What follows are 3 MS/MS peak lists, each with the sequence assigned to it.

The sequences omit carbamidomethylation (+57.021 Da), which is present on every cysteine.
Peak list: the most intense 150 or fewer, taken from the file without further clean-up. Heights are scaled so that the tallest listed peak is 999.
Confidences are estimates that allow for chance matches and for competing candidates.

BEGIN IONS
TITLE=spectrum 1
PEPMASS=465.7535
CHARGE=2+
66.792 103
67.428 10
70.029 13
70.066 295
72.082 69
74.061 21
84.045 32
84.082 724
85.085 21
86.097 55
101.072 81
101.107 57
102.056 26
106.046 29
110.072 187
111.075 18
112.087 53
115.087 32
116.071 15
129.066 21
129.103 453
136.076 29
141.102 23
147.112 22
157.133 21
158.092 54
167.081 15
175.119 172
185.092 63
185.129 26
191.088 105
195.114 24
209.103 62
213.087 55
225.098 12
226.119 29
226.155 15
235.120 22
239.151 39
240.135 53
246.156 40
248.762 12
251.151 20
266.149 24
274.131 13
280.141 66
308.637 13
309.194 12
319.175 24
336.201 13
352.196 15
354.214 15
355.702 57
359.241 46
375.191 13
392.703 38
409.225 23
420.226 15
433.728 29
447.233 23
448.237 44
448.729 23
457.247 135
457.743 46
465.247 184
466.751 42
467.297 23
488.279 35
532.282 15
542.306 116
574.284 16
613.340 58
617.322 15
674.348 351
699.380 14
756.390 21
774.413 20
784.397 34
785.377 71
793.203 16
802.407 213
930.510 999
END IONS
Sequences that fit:
1) KQGEELAR (very high, 99%)
Modified residues: none | Mass error: -0.6 ppm | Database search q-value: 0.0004 | Order not shown by the fragments: none
Annotation: 84.045 (immonium E-H2O), 84.082 (immonium K-NH3), 85.085 (immonium K-NH3 13C), 86.097 (immonium L/I), 101.072 (immonium Q), 101.107 (a1), 102.056 (immonium E), 112.087 (immonium R-NH3), 158.092 (y1-NH3), 175.119 (y1), 239.151 (b2-H2O), 240.135 (b2-NH3), 246.156 (y2), 359.241 (y3), 392.703 (y7-H2O²⁺), 488.279 (y4), 617.322 (y5), 674.348 (y6), 756.390 (b7), 784.397 (y7-H2O), 785.377 (y7-NH3), 802.407 (y7)

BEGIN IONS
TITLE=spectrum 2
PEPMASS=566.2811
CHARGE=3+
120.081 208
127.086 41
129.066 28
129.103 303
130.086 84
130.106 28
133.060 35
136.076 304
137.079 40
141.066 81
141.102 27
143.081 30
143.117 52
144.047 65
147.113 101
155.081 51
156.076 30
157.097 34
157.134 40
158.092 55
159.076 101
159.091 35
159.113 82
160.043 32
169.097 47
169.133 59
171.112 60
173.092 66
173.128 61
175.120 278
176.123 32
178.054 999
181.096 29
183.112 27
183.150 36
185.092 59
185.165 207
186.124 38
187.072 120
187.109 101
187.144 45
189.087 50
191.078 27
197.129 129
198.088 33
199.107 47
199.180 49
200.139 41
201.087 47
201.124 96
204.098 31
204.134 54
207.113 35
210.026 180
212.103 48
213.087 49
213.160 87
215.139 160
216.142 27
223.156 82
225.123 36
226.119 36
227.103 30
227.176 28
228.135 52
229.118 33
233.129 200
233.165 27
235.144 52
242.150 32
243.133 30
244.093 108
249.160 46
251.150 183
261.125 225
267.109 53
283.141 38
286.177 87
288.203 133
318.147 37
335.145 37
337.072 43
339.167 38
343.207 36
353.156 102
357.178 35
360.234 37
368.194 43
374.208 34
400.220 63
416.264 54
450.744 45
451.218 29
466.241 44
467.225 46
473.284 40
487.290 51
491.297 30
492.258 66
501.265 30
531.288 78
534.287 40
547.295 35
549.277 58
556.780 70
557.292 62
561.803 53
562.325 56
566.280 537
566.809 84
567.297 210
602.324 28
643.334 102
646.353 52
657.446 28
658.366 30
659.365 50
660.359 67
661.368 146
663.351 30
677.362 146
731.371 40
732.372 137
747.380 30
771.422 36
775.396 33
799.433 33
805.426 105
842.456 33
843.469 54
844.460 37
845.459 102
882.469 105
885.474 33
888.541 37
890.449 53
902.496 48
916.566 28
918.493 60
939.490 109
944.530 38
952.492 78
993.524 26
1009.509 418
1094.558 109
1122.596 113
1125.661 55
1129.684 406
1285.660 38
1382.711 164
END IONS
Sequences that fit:
1) ADQPYLGFQDTTGKR (very high, 99%)
Modified residues: none | Mass error: -0.1 ppm | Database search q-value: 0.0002 | Order not shown by the fragments: A1-D2, G13-K14
Annotation: 120.081 (immonium F), 136.076 (immonium Y), 137.079 (immonium Y 13C), 158.092 (y1-NH3), 159.076 (a2), 175.120 (y1), 176.123 (y1 13C), 187.072 (b2), 343.207 (y3-NH3), 360.234 (y3), 374.208 (PYL internal), 561.803 (y10²⁺), 562.325 (y5), 566.280 (precursor³⁺), 643.334 (y11²⁺), 677.362 (y6), 747.380 (y13-NH3²⁺), 805.426 (y7), 952.492 (y8), 1009.509 (y9), 1122.596 (y10), 1285.660 (y11), 1382.711 (y12)

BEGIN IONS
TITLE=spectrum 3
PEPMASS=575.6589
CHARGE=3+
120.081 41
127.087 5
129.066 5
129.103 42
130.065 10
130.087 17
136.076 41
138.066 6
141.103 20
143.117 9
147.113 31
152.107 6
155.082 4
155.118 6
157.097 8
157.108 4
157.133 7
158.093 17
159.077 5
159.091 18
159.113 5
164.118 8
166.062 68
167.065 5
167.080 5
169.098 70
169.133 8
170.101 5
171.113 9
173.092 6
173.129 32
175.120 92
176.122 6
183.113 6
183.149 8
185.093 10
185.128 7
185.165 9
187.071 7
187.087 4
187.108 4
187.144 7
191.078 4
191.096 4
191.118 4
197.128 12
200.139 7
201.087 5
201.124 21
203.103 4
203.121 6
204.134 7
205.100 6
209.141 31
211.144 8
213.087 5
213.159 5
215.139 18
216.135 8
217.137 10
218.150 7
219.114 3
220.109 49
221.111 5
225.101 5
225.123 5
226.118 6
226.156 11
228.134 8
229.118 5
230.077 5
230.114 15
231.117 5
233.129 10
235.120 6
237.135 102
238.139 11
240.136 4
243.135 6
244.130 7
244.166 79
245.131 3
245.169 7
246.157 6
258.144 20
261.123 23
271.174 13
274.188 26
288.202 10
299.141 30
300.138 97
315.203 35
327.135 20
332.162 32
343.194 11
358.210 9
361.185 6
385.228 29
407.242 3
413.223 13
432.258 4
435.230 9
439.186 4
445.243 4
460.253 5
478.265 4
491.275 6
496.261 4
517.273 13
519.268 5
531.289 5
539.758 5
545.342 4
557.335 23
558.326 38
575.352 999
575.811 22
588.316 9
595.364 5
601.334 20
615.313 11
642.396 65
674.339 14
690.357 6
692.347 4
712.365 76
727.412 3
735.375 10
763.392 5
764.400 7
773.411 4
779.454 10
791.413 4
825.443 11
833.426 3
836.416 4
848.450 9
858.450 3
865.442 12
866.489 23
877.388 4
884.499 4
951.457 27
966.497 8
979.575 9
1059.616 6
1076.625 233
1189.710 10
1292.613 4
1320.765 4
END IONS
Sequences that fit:
1) VHPAMIPLSHPLASVR (very high, 99%)
Modified residues: none | Mass error: -0.4 ppm | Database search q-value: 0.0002 | Order not shown by the fragments: V1-H2, P3-M5, A13-S14
Annotation: 157.108 (y1-H2O), 158.093 (y1-NH3), 175.120 (y1), 176.122 (y1 13C), 209.141 (a2), 237.135 (b2), 238.139 (b2 13C), 240.136 (ASV-H2O internal), 258.144 (ASV internal), 274.188 (y2), 300.138 (PAM internal), 413.223 (PAMI internal), 432.258 (y4), 545.342 (y5), 595.364 (y11²⁺), 642.396 (y6), 779.454 (y7), 866.489 (y8), 979.575 (y9), 1076.625 (y10), 1189.710 (y11)

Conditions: Organism of origin: Streptomyces rimosus subsp. rimosus. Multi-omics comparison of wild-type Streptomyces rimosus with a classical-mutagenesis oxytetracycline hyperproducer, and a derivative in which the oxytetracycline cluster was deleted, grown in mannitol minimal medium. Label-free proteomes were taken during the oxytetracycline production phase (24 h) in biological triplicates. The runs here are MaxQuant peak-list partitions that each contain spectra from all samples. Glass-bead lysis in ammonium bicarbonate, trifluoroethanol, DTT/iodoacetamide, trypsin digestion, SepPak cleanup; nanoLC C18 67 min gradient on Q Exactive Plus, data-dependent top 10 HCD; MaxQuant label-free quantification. enzyme=trypsin. Note that fragments of known charge are reported as if singly charged.